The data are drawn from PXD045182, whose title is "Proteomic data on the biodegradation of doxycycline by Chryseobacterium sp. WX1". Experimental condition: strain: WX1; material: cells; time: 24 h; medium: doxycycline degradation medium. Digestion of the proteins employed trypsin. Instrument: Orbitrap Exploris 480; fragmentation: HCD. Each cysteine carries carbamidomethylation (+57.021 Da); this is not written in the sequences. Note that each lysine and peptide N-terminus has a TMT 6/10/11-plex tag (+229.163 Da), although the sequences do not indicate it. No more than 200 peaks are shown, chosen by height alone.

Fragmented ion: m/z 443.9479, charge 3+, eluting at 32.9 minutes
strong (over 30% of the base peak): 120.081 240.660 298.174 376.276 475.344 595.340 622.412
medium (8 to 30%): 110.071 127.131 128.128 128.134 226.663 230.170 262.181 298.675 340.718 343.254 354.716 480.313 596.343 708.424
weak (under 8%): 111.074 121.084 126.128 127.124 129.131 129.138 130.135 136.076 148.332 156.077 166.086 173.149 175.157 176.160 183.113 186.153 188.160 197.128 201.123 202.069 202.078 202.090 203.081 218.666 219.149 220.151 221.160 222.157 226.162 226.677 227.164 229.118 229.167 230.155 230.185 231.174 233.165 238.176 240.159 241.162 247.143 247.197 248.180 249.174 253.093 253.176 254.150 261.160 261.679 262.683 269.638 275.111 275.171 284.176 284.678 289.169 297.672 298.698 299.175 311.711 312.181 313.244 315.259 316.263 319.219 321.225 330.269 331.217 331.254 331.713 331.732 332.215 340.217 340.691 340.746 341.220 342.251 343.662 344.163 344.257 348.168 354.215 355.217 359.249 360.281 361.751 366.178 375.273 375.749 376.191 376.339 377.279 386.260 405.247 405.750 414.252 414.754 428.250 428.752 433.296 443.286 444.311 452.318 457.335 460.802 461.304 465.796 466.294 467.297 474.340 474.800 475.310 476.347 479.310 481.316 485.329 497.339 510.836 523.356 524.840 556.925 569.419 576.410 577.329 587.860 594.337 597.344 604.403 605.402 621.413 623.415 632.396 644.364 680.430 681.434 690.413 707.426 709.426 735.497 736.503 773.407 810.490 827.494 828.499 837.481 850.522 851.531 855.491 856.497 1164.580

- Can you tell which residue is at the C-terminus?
  K, that is, lysine.

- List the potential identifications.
  LHDLFVK (99%)

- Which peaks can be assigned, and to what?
  imm. H 110.071
imm. H iso1 111.074
imm. F 120.081
imm. F iso1 121.084
reporter ion 126.128
reporter ion 127.124
reporter ion 127.131
reporter ion 128.128
reporter ion 128.134
reporter ion 129.131
reporter ion 129.138
reporter ion 130.135
internal-DL-CO 201.123
internal-FV-CO 219.149
internal-FV-CO iso1 220.151
internal-DL 229.118
whole tag 230.170
whole tag iso1 231.174
internal-LF-CO 233.165
y_2(2+) 238.176
b_2(2+) 240.660
b_2(2+) iso1 241.162
internal-FV 247.143
internal-HD 253.093
internal-LF 261.160
b_3-H2O(2+) 289.169
b_3(2+) 298.174
b_3(2+) iso1 298.675
b_3(2+) iso2 299.175
y_3(2+) 311.711
a_1 315.259
a_1 iso1 316.263
b_1 343.254
b_1 iso1 344.257
b_4(2+) 354.716
b_4(2+) iso1 355.217
y_1-NH3 359.249
internal-HDL 366.178
y_1 376.276
y_1 iso1 377.279
b_5(2+) 428.250
b_5(2+) iso1 428.752
a_2 452.318
y_2-H2O 457.335
y_2 475.344
y_2 iso1 476.347
b_2 480.313
b_2 iso1 481.316
b_3-H2O 577.329
b_3 595.340
b_3 iso1 596.343
b_3 iso2 597.344
y_3-H2O 604.403
y_3-H2O iso1 605.402
y_3 622.412
y_3 iso1 623.415
a_4 680.430
a_4 iso1 681.434
b_4-H2O 690.413
b_4 708.424
b_4 iso1 709.426
y_4 735.497
y_4 iso1 736.503
a_5 827.494
a_5 iso1 828.499
b_5-H2O 837.481
y_5 850.522
y_5 iso1 851.531
b_5 855.491
b_5 iso1 856.497

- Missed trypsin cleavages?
  None were missed.